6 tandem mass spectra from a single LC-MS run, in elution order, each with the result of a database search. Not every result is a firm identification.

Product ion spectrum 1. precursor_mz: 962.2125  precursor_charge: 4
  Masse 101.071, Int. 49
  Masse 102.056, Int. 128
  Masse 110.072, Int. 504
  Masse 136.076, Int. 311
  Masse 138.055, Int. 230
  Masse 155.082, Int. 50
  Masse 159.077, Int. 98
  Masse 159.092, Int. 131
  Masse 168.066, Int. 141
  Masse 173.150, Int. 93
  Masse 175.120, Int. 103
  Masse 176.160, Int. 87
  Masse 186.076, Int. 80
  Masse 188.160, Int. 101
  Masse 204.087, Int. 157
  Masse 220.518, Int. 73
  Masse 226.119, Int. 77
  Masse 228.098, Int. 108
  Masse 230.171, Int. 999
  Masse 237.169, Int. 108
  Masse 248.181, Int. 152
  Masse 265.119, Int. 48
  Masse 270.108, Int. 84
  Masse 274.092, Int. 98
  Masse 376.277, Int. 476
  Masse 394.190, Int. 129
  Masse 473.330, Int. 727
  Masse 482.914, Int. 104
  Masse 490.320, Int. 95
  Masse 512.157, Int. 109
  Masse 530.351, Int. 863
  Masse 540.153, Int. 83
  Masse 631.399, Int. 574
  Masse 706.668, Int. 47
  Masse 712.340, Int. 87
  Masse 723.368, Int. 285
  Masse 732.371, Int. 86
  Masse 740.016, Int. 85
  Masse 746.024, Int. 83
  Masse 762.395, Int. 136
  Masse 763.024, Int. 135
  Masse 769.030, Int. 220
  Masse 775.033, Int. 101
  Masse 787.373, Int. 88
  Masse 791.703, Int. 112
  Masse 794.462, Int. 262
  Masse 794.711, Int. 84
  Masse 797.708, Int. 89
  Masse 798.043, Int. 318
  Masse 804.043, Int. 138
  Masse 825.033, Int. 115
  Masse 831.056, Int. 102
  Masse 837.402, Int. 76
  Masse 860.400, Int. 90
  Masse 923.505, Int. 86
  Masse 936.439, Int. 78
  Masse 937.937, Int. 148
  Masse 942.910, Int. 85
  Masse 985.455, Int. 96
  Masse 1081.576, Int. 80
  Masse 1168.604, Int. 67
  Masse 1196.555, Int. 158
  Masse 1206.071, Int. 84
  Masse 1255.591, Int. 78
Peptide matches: {"(+229.16)-C(+57.02)GS(+79.97)RN(+0.98)GEK(+229.16)DWENASTTSSVASGTEYTGPK(+229.16) picked at isotope +1": "90%"}
Mods: a TMT 6/10/11-plex tag on the N-terminus, carbamidomethylation on C1, phosphorylation on S3, deamidation on N5, a TMT 6/10/11-plex tag on K8 and a TMT 6/10/11-plex tag on K29
Calculated monoisotopic mass: 3843.7867 Da
Intensity explained: 49%
Protein: Calmodulin-regulated spectrin-associated protein 2 (Camsap2, Q8C1B1)
Fragment assignments:
  Masse 101.071, Int. 49 n/a
  Masse 102.056, Int. 128 imm(E)
  Masse 110.072, Int. 504 n/a
  Masse 136.076, Int. 311 imm(Y)
  Masse 138.055, Int. 230 n/a
  Masse 155.082, Int. 50 n/a
  Masse 159.077, Int. 98 n/a
  Masse 159.092, Int. 131 imm(W)
  Masse 168.066, Int. 141 n/a
  Masse 173.150, Int. 93 n/a
  Masse 175.120, Int. 103 n/a
  Masse 176.160, Int. 87 n/a
  Masse 186.076, Int. 80 n/a
  Masse 188.160, Int. 101 n/a
  Masse 204.087, Int. 157 n/a
  Masse 220.518, Int. 73 n/a
  Masse 226.119, Int. 77 n/a
  Masse 228.098, Int. 108 n/a
  Masse 230.171, Int. 999 intact tag
  Masse 237.169, Int. 108 y2 2+
  Masse 248.181, Int. 152 n/a
  Masse 265.119, Int. 48 n/a
  Masse 270.108, Int. 84 n/a
  Masse 274.092, Int. 98 n/a
  Masse 376.277, Int. 476 y1
  Masse 394.190, Int. 129 b5-H3PO4 2+
  Masse 473.330, Int. 727 y2
  Masse 482.914, Int. 104 n/a
  Masse 490.320, Int. 95 n/a
  Masse 512.157, Int. 109 n/a
  Masse 530.351, Int. 863 y3
  Masse 540.153, Int. 83 n/a
  Masse 631.399, Int. 574 y4
  Masse 706.668, Int. 47 n/a
  Masse 712.340, Int. 87 n/a
  Masse 723.368, Int. 285 b9-H3PO4 2+
  Masse 732.371, Int. 86 n/a
  Masse 740.016, Int. 85 n/a
  Masse 746.024, Int. 83 n/a
  Masse 762.395, Int. 136 n/a
  Masse 763.024, Int. 135 n/a
  Masse 769.030, Int. 220 n/a
  Masse 775.033, Int. 101 n/a
  Masse 787.373, Int. 88 b5-H3PO4
  Masse 791.703, Int. 112 n/a
  Masse 794.462, Int. 262 y5
  Masse 794.711, Int. 84 n/a
  Masse 797.708, Int. 89 n/a
  Masse 798.043, Int. 318 n/a
  Masse 804.043, Int. 138 n/a
  Masse 825.033, Int. 115 n/a
  Masse 831.056, Int. 102 n/a
  Masse 837.402, Int. 76 n/a
  Masse 860.400, Int. 90 n/a
  Masse 923.505, Int. 86 y6
  Masse 936.439, Int. 78 n/a
  Masse 937.937, Int. 148 n/a
  Masse 942.910, Int. 85 n/a
  Masse 985.455, Int. 96 n/a
  Masse 1081.576, Int. 80 y8
  Masse 1168.604, Int. 67 y9
  Masse 1196.555, Int. 158 n/a
  Masse 1206.071, Int. 84 n/a
  Masse 1255.591, Int. 78 n/a

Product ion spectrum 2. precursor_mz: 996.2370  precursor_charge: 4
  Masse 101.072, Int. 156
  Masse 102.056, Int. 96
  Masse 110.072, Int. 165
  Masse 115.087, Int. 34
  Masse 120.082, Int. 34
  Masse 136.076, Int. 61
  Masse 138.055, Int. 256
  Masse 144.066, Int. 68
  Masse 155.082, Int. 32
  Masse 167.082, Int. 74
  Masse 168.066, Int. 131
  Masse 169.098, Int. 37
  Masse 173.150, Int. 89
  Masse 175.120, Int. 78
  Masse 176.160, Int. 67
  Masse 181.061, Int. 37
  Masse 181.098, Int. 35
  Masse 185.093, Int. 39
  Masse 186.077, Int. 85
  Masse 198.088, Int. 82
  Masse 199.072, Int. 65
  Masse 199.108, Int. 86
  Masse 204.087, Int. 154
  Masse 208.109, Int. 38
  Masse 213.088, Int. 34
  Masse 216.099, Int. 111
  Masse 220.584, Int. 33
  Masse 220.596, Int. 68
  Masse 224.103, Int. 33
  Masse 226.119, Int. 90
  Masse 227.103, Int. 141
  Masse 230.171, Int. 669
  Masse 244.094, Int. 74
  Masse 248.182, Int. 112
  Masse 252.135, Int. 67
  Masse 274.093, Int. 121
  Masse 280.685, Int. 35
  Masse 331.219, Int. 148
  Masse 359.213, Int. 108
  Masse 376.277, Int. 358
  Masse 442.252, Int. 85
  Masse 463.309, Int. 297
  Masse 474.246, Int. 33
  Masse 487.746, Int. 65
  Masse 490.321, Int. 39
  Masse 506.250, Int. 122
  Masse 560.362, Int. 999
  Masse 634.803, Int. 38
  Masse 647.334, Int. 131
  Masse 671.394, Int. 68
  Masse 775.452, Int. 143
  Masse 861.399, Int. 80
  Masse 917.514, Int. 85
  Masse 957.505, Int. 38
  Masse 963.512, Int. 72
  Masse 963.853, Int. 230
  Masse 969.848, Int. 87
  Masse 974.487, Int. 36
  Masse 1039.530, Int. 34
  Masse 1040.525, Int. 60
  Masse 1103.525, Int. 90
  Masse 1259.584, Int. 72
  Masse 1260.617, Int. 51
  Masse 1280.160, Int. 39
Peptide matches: {"(+229.16)-EM(+15.99)PGSNIESS(+79.97)PEVEERPAVLSALDQSQSQPSK(+229.16) picked at isotope +1": "50%", "(+229.16)-EM(+15.99)PGSNIES(+79.97)SPEVEERPAVLSALDQSQSQPSK(+229.16) picked at isotope +1": "15%", "(+229.16)-EM(+15.99)PGSNIESSPEVEERPAVLSALDQS(+79.97)QSQPSK(+229.16) picked at isotope +1": "10%", "(+229.16)-EM(+15.99)PGSNIESSPEVEERPAVLS(+79.97)ALDQSQSQPSK(+229.16) picked at isotope +1": "10%"}
The peaks do not settle the modification site.
Protein: Serine/arginine repetitive matrix protein 2 (Srrm2, Q8BTI8)
Fragment assignments for the first candidate:
  Masse 101.072, Int. 156 imm(Q)
  Masse 102.056, Int. 96 imm(E)
  Masse 110.072, Int. 165 n/a
  Masse 115.087, Int. 34 n/a
  Masse 120.082, Int. 34 n/a
  Masse 136.076, Int. 61 n/a
  Masse 138.055, Int. 256 n/a
  Masse 144.066, Int. 68 n/a
  Masse 155.082, Int. 32 n/a
  Masse 167.082, Int. 74 n/a
  Masse 168.066, Int. 131 n/a
  Masse 169.098, Int. 37 n/a
  Masse 173.150, Int. 89 n/a
  Masse 175.120, Int. 78 n/a
  Masse 176.160, Int. 67 n/a
  Masse 181.061, Int. 37 n/a
  Masse 181.098, Int. 35 n/a
  Masse 185.093, Int. 39 n/a
  Masse 186.077, Int. 85 n/a
  Masse 198.088, Int. 82 n/a
  Masse 199.072, Int. 65 n/a
  Masse 199.108, Int. 86 n/a
  Masse 204.087, Int. 154 n/a
  Masse 208.109, Int. 38 n/a
  Masse 213.088, Int. 34 n/a
  Masse 216.099, Int. 111 n/a
  Masse 220.584, Int. 33 n/a
  Masse 220.596, Int. 68 n/a
  Masse 224.103, Int. 33 n/a
  Masse 226.119, Int. 90 n/a
  Masse 227.103, Int. 141 n/a
  Masse 230.171, Int. 669 intact tag
  Masse 244.094, Int. 74 n/a
  Masse 248.182, Int. 112 n/a
  Masse 252.135, Int. 67 n/a
  Masse 274.093, Int. 121 n/a
  Masse 280.685, Int. 35 y3 2+
  Masse 331.219, Int. 148 a1
  Masse 359.213, Int. 108 b1
  Masse 376.277, Int. 358 y1
  Masse 442.252, Int. 85 b2-CH4SO
  Masse 463.309, Int. 297 y2
  Masse 474.246, Int. 33 n/a
  Masse 487.746, Int. 65 n/a
  Masse 490.321, Int. 39 n/a
  Masse 506.250, Int. 122 b2
  Masse 560.362, Int. 999 y3
  Masse 634.803, Int. 38 n/a
  Masse 647.334, Int. 131 n/a
  Masse 671.394, Int. 68 y4-NH3
  Masse 775.452, Int. 143 y5
  Masse 861.399, Int. 80 b6
  Masse 917.514, Int. 85 n/a
  Masse 957.505, Int. 38 n/a
  Masse 963.512, Int. 72 n/a
  Masse 963.853, Int. 230 n/a
  Masse 969.848, Int. 87 n/a
  Masse 974.487, Int. 36 b7
  Masse 1039.530, Int. 34 b8-CH4SO
  Masse 1040.525, Int. 60 b8-CH4SO M+1
  Masse 1103.525, Int. 90 b8
  Masse 1259.584, Int. 72 b10-H3PO4
  Masse 1260.617, Int. 51 n/a
  Masse 1280.160, Int. 39 n/a

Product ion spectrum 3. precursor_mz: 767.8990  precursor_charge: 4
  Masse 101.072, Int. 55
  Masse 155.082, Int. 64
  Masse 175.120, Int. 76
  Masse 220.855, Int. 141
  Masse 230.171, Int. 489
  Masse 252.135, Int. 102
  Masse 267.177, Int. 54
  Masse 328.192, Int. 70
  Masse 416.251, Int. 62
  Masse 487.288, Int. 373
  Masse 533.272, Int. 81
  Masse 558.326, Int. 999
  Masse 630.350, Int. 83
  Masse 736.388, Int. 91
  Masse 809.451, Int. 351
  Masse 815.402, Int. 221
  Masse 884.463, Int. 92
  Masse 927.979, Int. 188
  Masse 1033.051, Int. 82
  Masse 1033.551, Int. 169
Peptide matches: {"(+229.16)-WAAPPGPPLSGGLS(+79.97)PDSK(+229.16)PGGAPSSSR": "75%", "(+229.16)-WAAPPGPPLS(+79.97)GGLSPDSK(+229.16)PGGAPSSSR": "10%"}
The peaks do not settle the modification site.
Protein: Arf-GAP with GTPase, ANK repeat and PH domain-containing protein 2 (Agap2, Q3UHD9)
Fragment assignments for the first candidate:
  Masse 101.072, Int. 55 n/a
  Masse 155.082, Int. 64 int PG
  Masse 175.120, Int. 76 y1
  Masse 220.855, Int. 141 n/a
  Masse 230.171, Int. 489 intact tag
  Masse 252.135, Int. 102 int PPG
  Masse 267.177, Int. 54 n/a
  Masse 328.192, Int. 70 n/a
  Masse 416.251, Int. 62 b1
  Masse 487.288, Int. 373 b2
  Masse 533.272, Int. 81 y5
  Masse 558.326, Int. 999 b3
  Masse 630.350, Int. 83 y11 2+
  Masse 736.388, Int. 91 y13 2+
  Masse 809.451, Int. 351 b6
  Masse 815.402, Int. 221 y9
  Masse 884.463, Int. 92 y17-H3PO4 2+
  Masse 927.979, Int. 188 y18-H3PO4 2+
  Masse 1033.051, Int. 82 y20-H3PO4 2+
  Masse 1033.551, Int. 169 y20-H3PO4 2+ M+1

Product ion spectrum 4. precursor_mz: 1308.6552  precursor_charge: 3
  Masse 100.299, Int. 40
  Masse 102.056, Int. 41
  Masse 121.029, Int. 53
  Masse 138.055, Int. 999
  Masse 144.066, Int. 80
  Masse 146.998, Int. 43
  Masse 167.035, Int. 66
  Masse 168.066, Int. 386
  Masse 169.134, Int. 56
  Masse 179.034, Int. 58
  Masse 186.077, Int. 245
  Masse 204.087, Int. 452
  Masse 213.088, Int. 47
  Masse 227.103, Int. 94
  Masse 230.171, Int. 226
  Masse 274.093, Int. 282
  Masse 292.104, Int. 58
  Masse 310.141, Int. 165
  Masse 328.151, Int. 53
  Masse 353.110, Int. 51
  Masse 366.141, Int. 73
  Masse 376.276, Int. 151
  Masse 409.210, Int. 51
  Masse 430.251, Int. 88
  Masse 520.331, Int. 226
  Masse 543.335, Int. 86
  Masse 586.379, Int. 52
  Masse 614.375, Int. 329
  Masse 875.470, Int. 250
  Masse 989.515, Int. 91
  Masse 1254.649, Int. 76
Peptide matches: {"(+229.16)-AELAPETTET(+79.97)PVETPETVQATDLSLNPEEGSK(+229.16) picked at isotope +2": "40%", "(+229.16)-AELAPETTETPVET(+79.97)PETVQATDLSLNPEEGSK(+229.16) picked at isotope +2": "15%", "(+229.16)-AELAPET(+79.97)TETPVETPETVQATDLSLNPEEGSK(+229.16) picked at isotope +2": "10%", "(+229.16)-AELAPETT(+79.97)ETPVETPETVQATDLSLNPEEGSK(+229.16) picked at isotope +2": "10%"}
The peaks do not settle the modification site.
Fragment assignments for the first candidate:
  Masse 100.299, Int. 40 n/a
  Masse 102.056, Int. 41 imm(E)
  Masse 121.029, Int. 53 n/a
  Masse 138.055, Int. 999 n/a
  Masse 144.066, Int. 80 n/a
  Masse 146.998, Int. 43 n/a
  Masse 167.035, Int. 66 n/a
  Masse 168.066, Int. 386 n/a
  Masse 169.134, Int. 56 n/a
  Masse 179.034, Int. 58 n/a
  Masse 186.077, Int. 245 n/a
  Masse 204.087, Int. 452 n/a
  Masse 213.088, Int. 47 n/a
  Masse 227.103, Int. 94 n/a
  Masse 230.171, Int. 226 intact tag
  Masse 274.093, Int. 282 n/a
  Masse 292.104, Int. 58 n/a
  Masse 310.141, Int. 165 int PET-H2O
  Masse 328.151, Int. 53 int PET
  Masse 353.110, Int. 51 n/a
  Masse 366.141, Int. 73 n/a
  Masse 376.276, Int. 151 y1
  Masse 409.210, Int. 51 n/a
  Masse 430.251, Int. 88 b2
  Masse 520.331, Int. 226 y3
  Masse 543.335, Int. 86 b3
  Masse 586.379, Int. 52 a4
  Masse 614.375, Int. 329 b4
  Masse 875.470, Int. 250 y6
  Masse 989.515, Int. 91 y7
  Masse 1254.649, Int. 76 b10-H3PO4

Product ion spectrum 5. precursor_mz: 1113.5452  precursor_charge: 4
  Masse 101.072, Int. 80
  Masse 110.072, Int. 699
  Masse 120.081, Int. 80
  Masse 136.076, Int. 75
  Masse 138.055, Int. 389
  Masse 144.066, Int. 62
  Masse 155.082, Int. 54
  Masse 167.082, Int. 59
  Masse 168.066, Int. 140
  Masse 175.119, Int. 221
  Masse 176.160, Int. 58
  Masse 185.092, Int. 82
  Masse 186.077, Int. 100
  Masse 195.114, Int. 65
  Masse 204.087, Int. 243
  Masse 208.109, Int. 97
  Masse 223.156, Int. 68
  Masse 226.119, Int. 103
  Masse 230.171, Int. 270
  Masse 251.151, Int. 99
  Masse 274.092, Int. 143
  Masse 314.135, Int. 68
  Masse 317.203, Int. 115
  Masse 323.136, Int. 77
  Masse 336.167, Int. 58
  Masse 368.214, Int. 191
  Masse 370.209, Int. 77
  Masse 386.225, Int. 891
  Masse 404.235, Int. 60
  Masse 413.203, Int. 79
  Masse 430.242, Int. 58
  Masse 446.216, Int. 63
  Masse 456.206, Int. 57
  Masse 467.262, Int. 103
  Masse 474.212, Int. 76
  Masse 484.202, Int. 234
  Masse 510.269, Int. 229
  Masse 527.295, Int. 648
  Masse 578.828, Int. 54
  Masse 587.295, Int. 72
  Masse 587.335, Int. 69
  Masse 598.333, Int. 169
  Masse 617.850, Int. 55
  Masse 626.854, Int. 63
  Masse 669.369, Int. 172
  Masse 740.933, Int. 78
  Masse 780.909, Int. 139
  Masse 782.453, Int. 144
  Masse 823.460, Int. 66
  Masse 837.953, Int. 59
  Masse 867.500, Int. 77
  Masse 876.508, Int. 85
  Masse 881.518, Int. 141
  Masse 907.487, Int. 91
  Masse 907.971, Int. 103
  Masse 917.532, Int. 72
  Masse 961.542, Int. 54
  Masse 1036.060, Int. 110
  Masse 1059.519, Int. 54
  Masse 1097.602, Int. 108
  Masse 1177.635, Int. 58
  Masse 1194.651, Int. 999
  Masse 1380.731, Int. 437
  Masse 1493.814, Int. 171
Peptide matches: {"(+229.16)-SS(+79.97)PPRPQPPPPLLGTVS(+79.97)S(+79.97)PSSSPTHLWPSEVIAAPPSAR": "20%", "(+229.16)-SS(+79.97)PPRPQPPPPLLGTVS(+79.97)SPSSS(+79.97)PTHLWPSEVIAAPPSAR": "15%", "(+229.16)-SS(+79.97)PPRPQPPPPLLGT(+79.97)VSS(+79.97)PSSSPTHLWPSEVIAAPPSAR": "15%", "(+229.16)-SS(+79.97)PPRPQPPPPLLGT(+79.97)VSSPSSS(+79.97)PTHLWPSEVIAAPPSAR": "10%"}
The peaks do not settle the modification site.
Fragment assignments for the first candidate:
  Masse 101.072, Int. 80 imm(Q)
  Masse 110.072, Int. 699 imm(H)
  Masse 120.081, Int. 80 n/a
  Masse 136.076, Int. 75 n/a
  Masse 138.055, Int. 389 n/a
  Masse 144.066, Int. 62 n/a
  Masse 155.082, Int. 54 n/a
  Masse 167.082, Int. 59 int PS-H2O
  Masse 168.066, Int. 140 n/a
  Masse 175.119, Int. 221 y1
  Masse 176.160, Int. 58 n/a
  Masse 185.092, Int. 82 int PS
  Masse 186.077, Int. 100 n/a
  Masse 195.114, Int. 65 int PP
  Masse 204.087, Int. 243 n/a
  Masse 208.109, Int. 97 n/a
  Masse 223.156, Int. 68 int HL-CO
  Masse 226.119, Int. 103 int PQ
  Masse 230.171, Int. 270 intact tag
  Masse 251.151, Int. 99 int HL
  Masse 274.092, Int. 143 n/a
  Masse 314.135, Int. 68 int PSE
  Masse 317.203, Int. 115 b1
  Masse 323.136, Int. 77 n/a
  Masse 336.167, Int. 58 int PTH
  Masse 368.214, Int. 191 n/a
  Masse 370.209, Int. 77 n/a
  Masse 386.225, Int. 891 b2-H3PO4
  Masse 404.235, Int. 60 n/a
  Masse 413.203, Int. 79 int PSEV
  Masse 430.242, Int. 58 y4
  Masse 446.216, Int. 63 n/a
  Masse 456.206, Int. 57 a2
  Masse 467.262, Int. 103 n/a
  Masse 474.212, Int. 76 n/a
  Masse 484.202, Int. 234 b2
  Masse 510.269, Int. 229 y5-NH3
  Masse 527.295, Int. 648 y5
  Masse 578.828, Int. 54 n/a
  Masse 587.295, Int. 72 n/a
  Masse 587.335, Int. 69 n/a
  Masse 598.333, Int. 169 y6
  Masse 617.850, Int. 55 n/a
  Masse 626.854, Int. 63 b10-H3PO4 2+
  Masse 669.369, Int. 172 y7
  Masse 740.933, Int. 78 n/a
  Masse 780.909, Int. 139 b12 2+
  Masse 782.453, Int. 144 y8
  Masse 823.460, Int. 66 n/a
  Masse 837.953, Int. 59 n/a
  Masse 867.500, Int. 77 b15-H3PO4 2+
  Masse 876.508, Int. 85 n/a
  Masse 881.518, Int. 141 y9
  Masse 907.487, Int. 91 b15-H2O 2+
  Masse 907.971, Int. 103 b15-NH3 2+
  Masse 917.532, Int. 72 n/a
  Masse 961.542, Int. 54 b7-H3PO4
  Masse 1036.060, Int. 110 n/a
  Masse 1059.519, Int. 54 b7
  Masse 1097.602, Int. 108 y11
  Masse 1177.635, Int. 58 y12-NH3
  Masse 1194.651, Int. 999 y12
  Masse 1380.731, Int. 437 y13
  Masse 1493.814, Int. 171 y14

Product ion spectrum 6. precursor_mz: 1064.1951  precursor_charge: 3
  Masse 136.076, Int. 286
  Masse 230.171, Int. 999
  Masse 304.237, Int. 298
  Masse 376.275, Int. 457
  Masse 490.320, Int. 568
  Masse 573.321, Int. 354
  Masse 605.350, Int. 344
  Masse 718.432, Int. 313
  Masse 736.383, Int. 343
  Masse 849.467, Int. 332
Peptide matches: {"(+229.16)-TGNAYLT(+79.97)AELSTPDGSVADGEILDNK(+229.16) picked at isotope +1": "35%", "(+229.16)-TGNAYLTAELST(+79.97)PDGSVADGEILDNK(+229.16) picked at isotope +1": "30%", "(+229.16)-TGNAYLTAELS(+79.97)TPDGSVADGEILDNK(+229.16) picked at isotope +1": "10%", "(+229.16)-TGNAYLTAELSTPDGS(+79.97)VADGEILDNK(+229.16) picked at isotope +1": "10%"}
The peaks do not settle the modification site.
Fragment assignments for the first candidate:
  Masse 136.076, Int. 286 imm(Y)
  Masse 230.171, Int. 999 intact tag
  Masse 304.237, Int. 298 n/a
  Masse 376.275, Int. 457 y1
  Masse 490.320, Int. 568 y2
  Masse 573.321, Int. 354 b4
  Masse 605.350, Int. 344 y3
  Masse 718.432, Int. 313 y4
  Masse 736.383, Int. 343 b5
  Masse 849.467, Int. 332 b6

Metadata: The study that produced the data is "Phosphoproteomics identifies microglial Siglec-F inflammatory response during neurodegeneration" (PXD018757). The sample was taken from Mus musculus. The protein sample was treated with trypsin for digestion. Fragmentation technique: HCD.